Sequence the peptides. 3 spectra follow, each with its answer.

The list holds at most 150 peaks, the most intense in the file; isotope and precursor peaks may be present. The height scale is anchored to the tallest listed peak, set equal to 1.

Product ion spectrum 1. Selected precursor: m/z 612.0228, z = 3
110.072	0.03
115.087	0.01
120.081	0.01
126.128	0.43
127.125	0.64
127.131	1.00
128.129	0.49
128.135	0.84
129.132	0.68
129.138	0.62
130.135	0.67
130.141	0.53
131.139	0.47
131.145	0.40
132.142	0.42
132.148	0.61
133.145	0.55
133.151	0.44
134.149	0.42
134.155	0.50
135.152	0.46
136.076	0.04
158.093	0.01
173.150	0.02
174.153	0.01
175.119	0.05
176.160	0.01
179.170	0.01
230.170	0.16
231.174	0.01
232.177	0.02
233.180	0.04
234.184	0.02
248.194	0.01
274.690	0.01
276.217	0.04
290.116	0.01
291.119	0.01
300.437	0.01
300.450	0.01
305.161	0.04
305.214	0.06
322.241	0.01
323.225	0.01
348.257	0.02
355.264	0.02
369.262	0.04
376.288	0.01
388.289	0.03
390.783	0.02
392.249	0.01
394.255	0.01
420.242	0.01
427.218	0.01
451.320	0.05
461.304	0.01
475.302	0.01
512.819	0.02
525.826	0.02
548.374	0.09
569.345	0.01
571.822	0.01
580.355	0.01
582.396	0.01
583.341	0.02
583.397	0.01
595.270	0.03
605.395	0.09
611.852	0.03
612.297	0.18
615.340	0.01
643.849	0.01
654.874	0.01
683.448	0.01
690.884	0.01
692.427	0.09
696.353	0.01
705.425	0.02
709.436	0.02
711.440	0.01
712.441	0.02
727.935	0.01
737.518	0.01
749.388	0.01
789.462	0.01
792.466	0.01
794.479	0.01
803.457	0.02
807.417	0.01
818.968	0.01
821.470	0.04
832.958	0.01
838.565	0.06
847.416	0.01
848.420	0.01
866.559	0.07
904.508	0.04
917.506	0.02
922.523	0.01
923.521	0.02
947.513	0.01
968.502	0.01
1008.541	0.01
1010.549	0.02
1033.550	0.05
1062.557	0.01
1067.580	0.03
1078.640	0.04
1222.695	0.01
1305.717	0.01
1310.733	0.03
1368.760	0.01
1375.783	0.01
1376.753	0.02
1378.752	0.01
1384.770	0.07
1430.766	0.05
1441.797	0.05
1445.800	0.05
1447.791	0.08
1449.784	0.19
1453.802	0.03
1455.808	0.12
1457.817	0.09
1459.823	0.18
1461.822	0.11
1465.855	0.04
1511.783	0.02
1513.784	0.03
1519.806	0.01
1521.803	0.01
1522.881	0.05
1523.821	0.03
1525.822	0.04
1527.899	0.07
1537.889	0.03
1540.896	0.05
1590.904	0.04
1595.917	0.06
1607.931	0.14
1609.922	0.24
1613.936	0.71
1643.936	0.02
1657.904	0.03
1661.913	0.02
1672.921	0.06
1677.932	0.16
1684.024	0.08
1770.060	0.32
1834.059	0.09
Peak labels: 451.320 = y1, 548.374 = y2, 274.690 = y2^2, 605.395 = y3, 692.427 = y4, 821.470 = y5, 968.502 = y6, 737.518 = b1, 369.262 = b1^2, 866.559 = b2, 571.822 = b4^2, 615.340 = b5^2, 643.849 = b6^2, 803.457 = y5-H2O, 904.508 = y6-CH4SO, 1033.550 = y7-CH4SO, 1078.640 = b4-CH4SO, 1222.695 = b6-CH4SO, 838.565 = a2, 1834.059 = p, 305.214 = whole tag, 126.128 = tag reporter, 127.125 = tag reporter, 127.131 = tag reporter, 128.129 = tag reporter, 128.135 = tag reporter, 129.132 = tag reporter, 129.138 = tag reporter, 130.135 = tag reporter, 130.141 = tag reporter, 131.139 = tag reporter, 131.145 = tag reporter, 132.142 = tag reporter, 132.148 = tag reporter, 133.145 = tag reporter, 133.151 = tag reporter, 134.149 = tag reporter, 134.155 = tag reporter, 135.152 = tag reporter
What it could be: {"[TMTpro]-K[TMTpro]EM[Oxidation]ESGPK[TMTpro]": 0.90}
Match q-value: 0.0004
Species: Homo sapiens

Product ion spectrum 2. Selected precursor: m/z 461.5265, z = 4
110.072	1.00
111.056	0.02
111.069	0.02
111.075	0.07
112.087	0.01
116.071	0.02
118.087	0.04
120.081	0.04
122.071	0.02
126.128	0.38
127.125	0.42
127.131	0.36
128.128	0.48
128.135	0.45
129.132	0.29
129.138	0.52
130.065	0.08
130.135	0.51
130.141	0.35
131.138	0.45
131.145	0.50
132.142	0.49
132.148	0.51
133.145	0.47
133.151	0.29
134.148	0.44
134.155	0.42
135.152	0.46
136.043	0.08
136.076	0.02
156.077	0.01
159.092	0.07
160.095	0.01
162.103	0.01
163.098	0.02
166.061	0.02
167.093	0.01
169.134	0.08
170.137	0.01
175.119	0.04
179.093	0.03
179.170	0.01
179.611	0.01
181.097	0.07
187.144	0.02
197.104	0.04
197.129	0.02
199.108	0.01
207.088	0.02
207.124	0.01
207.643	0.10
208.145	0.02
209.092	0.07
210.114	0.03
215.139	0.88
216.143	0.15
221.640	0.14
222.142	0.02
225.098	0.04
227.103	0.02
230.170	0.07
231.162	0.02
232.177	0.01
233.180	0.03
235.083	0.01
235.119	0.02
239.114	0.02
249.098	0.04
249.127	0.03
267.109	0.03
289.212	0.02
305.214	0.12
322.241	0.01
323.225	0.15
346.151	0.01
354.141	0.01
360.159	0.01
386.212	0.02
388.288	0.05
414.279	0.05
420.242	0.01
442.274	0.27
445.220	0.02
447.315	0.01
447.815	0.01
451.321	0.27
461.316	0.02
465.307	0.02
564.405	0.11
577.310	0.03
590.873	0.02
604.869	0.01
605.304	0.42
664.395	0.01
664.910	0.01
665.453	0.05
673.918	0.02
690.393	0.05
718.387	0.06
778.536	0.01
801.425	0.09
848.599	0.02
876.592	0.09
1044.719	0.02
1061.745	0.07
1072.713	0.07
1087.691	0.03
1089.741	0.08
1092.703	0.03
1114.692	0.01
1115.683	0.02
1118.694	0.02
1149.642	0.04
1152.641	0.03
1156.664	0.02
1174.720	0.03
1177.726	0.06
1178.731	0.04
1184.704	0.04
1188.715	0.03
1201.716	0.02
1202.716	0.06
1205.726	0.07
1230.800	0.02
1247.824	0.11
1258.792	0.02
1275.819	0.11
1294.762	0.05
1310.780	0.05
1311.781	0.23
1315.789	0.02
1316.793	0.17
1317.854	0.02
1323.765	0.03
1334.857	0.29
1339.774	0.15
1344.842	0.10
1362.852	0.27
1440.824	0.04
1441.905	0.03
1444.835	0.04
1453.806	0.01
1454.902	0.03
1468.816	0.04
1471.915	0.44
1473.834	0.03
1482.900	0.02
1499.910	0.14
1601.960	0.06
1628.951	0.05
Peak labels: 118.087 = y1, 215.139 = y2, 231.162 = b1^2, 447.315 = b2^2, 1089.741 = b4, 1275.819 = b5, 1362.852 = b6, 1499.910 = b7, 1628.951 = b8, 197.129 = y2-H2O, 876.592 = b2-NH3, 1072.713 = b4-NH3, 1258.792 = b5-NH3, 1344.842 = b6-H2O, 1061.745 = a4, 1247.824 = a5, 1334.857 = a6, 1471.915 = a7, 354.141 = internal SHE, 110.072 = Imm-H, 112.087 = Imm-R-NH3, 159.092 = Imm-W, 305.214 = whole tag, 126.128 = tag reporter, 127.125 = tag reporter, 127.131 = tag reporter, 128.128 = tag reporter, 128.135 = tag reporter, 129.132 = tag reporter, 129.138 = tag reporter, 130.135 = tag reporter, 130.141 = tag reporter, 131.138 = tag reporter, 131.145 = tag reporter, 132.142 = tag reporter, 132.148 = tag reporter, 133.145 = tag reporter, 133.151 = tag reporter, 134.148 = tag reporter, 134.155 = tag reporter, 135.152 = tag reporter, 111.075 = Imm-H isotope, 160.095 = Imm-W isotope, 216.143 = y2 isotope, 447.815 = b2^2 isotope
What it could be: {"[TMTpro]-RK[TMTpro]PVWSHEPV": 0.99}
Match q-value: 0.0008
Species: Homo sapiens

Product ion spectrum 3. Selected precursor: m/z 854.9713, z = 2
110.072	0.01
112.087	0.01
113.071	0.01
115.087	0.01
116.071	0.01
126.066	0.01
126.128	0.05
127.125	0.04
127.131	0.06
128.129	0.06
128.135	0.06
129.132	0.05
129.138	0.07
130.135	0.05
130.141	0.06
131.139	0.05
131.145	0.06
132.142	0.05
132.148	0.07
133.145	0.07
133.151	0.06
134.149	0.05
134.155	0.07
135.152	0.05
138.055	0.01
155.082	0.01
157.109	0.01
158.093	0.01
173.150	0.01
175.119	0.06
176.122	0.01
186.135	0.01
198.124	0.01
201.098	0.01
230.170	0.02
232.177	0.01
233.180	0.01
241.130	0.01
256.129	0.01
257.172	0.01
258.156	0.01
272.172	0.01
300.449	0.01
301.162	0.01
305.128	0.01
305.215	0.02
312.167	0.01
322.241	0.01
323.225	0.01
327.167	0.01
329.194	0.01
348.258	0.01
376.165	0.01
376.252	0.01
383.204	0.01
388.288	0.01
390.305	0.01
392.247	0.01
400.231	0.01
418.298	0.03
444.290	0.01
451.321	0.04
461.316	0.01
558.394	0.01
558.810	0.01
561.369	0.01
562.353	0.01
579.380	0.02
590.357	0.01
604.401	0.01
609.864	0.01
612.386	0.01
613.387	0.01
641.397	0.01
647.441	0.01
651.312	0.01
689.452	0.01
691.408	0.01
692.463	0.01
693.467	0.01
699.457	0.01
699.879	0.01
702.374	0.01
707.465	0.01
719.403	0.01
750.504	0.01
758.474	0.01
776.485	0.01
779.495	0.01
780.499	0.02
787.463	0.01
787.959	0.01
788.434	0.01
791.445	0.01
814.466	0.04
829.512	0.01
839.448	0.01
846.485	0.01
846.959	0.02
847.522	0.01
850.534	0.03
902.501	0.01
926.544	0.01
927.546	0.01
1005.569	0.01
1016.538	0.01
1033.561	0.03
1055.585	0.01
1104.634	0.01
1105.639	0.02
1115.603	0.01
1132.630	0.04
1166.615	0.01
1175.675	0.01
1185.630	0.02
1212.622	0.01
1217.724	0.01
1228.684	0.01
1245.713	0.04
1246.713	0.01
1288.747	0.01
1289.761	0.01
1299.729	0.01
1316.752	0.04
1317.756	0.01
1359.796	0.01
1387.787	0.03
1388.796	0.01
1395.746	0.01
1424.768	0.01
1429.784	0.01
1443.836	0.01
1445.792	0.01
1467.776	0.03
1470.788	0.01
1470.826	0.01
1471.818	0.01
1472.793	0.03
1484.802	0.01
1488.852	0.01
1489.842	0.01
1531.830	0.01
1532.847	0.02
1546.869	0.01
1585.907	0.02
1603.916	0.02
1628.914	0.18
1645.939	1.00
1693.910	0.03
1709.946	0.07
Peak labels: 175.119 = y1, 461.316 = b1, 590.357 = b2, 719.403 = b3, 1033.561 = b6, 1132.630 = b7, 1245.713 = b8, 1316.752 = b9, 1387.787 = b10, 157.109 = y1-H2O, 158.093 = y1-NH3, 258.156 = y2-CH4SO, 305.128 = y2-NH3, 329.194 = y3-CH4SO, 376.165 = y3-NH3, 400.231 = y4-CH4SO, 612.386 = y6-CH4SO, 926.544 = y9-CH4SO, 1055.585 = y10-CH4SO, 702.374 = b3-NH3, 1016.538 = b6-NH3, 1115.603 = b7-NH3, 1228.684 = b8-NH3, 1299.729 = b9-NH3, 1470.826 = b11-CH4SO, 691.408 = a3, 1005.569 = a6, 1104.634 = a7, 1217.724 = a8, 1359.796 = a10, 112.087 = Imm-R-NH3, 305.215 = whole tag, 126.128 = tag reporter, 127.125 = tag reporter, 127.131 = tag reporter, 128.129 = tag reporter, 128.135 = tag reporter, 129.132 = tag reporter, 129.138 = tag reporter, 130.135 = tag reporter, 130.141 = tag reporter, 131.139 = tag reporter, 131.145 = tag reporter, 132.142 = tag reporter, 132.148 = tag reporter, 133.145 = tag reporter, 133.151 = tag reporter, 134.149 = tag reporter, 134.155 = tag reporter, 135.152 = tag reporter, 176.122 = y1 isotope, 1246.713 = b8 isotope, 1317.756 = b9 isotope, 1388.796 = b10 isotope, 1471.818 = b11-CH4SO isotope
What it could be: {"[TMTpro]-REELSNVLAAM[Oxidation]R": 0.90}
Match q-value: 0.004
Species: Homo sapiens

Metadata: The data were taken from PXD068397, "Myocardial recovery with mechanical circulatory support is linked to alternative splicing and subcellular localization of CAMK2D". The origin of the sample is Homo sapiens. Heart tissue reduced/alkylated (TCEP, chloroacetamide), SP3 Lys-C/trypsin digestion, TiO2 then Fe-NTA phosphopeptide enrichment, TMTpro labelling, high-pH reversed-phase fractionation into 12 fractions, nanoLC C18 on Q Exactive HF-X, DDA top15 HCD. Peptides were produced with trypsin as the protease. Run on Q Exactive HF-X. Where isotope peaks gave a fragment's charge, it was converted to its singly charged m/z.